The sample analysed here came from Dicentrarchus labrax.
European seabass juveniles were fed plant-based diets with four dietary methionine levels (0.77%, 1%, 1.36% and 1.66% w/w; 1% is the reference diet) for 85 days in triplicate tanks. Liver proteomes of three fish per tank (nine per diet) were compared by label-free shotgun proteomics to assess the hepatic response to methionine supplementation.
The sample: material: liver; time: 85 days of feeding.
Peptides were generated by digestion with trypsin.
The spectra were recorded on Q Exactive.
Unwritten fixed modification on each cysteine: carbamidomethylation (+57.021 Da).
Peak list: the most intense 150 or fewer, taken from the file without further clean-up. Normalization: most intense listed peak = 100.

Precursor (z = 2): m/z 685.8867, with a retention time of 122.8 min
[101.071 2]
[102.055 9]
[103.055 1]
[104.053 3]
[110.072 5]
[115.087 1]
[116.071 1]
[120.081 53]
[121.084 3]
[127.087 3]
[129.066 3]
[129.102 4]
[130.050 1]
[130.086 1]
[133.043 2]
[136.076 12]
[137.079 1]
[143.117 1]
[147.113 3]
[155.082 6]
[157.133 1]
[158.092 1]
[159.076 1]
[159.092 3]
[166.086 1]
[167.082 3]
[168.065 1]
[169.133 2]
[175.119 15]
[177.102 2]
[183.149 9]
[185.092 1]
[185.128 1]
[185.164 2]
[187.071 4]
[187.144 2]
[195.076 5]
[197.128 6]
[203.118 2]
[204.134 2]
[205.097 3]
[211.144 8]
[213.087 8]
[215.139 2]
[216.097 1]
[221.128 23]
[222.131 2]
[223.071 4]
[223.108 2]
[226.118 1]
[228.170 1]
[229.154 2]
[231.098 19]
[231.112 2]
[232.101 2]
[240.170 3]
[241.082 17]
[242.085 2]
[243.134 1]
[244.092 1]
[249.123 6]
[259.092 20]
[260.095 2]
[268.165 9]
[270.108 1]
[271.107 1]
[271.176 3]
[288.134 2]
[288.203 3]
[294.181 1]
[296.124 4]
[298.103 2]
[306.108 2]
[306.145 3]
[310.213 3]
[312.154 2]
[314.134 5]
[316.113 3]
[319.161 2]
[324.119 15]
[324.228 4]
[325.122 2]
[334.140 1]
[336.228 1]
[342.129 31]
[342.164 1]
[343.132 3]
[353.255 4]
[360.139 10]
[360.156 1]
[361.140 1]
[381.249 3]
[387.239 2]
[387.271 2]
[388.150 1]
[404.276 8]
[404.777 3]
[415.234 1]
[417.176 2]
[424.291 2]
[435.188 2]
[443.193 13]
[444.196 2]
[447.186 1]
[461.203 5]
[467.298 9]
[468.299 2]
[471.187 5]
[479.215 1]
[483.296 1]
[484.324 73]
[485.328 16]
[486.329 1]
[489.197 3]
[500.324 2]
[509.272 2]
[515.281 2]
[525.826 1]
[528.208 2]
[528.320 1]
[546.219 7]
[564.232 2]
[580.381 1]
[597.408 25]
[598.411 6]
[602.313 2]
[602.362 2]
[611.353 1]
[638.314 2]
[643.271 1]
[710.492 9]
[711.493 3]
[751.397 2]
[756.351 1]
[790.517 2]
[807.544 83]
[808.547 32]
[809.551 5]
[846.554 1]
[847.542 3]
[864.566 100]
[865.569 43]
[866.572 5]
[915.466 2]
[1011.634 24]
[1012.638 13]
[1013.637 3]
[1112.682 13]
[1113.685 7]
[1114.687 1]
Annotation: 175.119 (y(1) +R); 288.203 (y(2) +I); 387.271 (y(3) +V); 484.324 (y(4) +P); 597.408 (y(5) +L); 710.492 (y(6) +L); 807.544 (y(7) +P); 404.276 (y(7) 2+); 864.566 (y(8) +G); 1011.634 (y(9) +F); 1112.682 (y(10) +T); 259.092 (b(2) +EE); 360.139 (b(3) +T); 564.232 (b(5) +FG); 158.092 (y(1)-NH3); 271.176 (y(2)-NH3); 467.298 (y(4)-NH3); 580.381 (y(5)-NH3); 790.517 (y(7)-NH3); 847.542 (y(8)-NH3); 241.082 (b(2)-H2O); 342.129 (b(3)-H2O); 489.197 (b(4)-H2O); 546.219 (b(5)-H2O); 643.271 (b(6)-H2O); 756.351 (b(7)-H2O); 102.055 (a(1)); 231.098 (a(2)); 127.087 (internal GP-CO); 155.082 (internal GP); 169.133 (internal PV-CO); 177.102 (internal FG-CO); 183.149 (internal PL-CO); 197.128 (internal PV); 205.097 (internal FG); 211.144 (internal PL); 221.128 (internal TF-CO); 231.112 (internal TF-H2O); 249.123 (internal TF); 268.165 (internal GPL); 288.134 (internal TFG-H2O); 306.145 (internal TFG); 310.213 (internal LPV); 324.228 (internal PLL); 381.249 (internal GPLL); 415.234 (internal FGPL); 435.188 (internal ETFG); 120.081 (imm(F)); 121.084 (imm(F) M+1); 222.131 (internal TF-CO M+1); 232.101 (a(2) M+1); 242.085 (b(2)-H2O M+1); 260.095 (b(2) M+1); 343.132 (b(3)-H2O M+1); 361.140 (b(3) M+1); 404.777 (y(7) 2+ M+1); 468.299 (y(4)-NH3 M+1); 485.328 (y(4) M+1); 486.329 (y(4) M+2); 598.411 (y(5) M+1); 711.493 (y(6) M+1); 808.547 (y(7) M+1); 809.551 (y(7) M+2); 865.569 (y(8) M+1); 866.572 (y(8) M+2); 1012.638 (y(9) M+1); 1013.637 (y(9) M+2); 1113.685 (y(10) M+1); 1114.687 (y(10) M+2)
First choice: EETFGPLLPVIR
Conf.: 99%
PTMs: none | Calculated monoisotopic mass: 1369.7606 Da | Precursor mass error: -1.2 ppm | Intensity explained: 80% | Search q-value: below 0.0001 | Precursor neutral mass: 1369.759 Da | Residues whose order the peaks leave open: none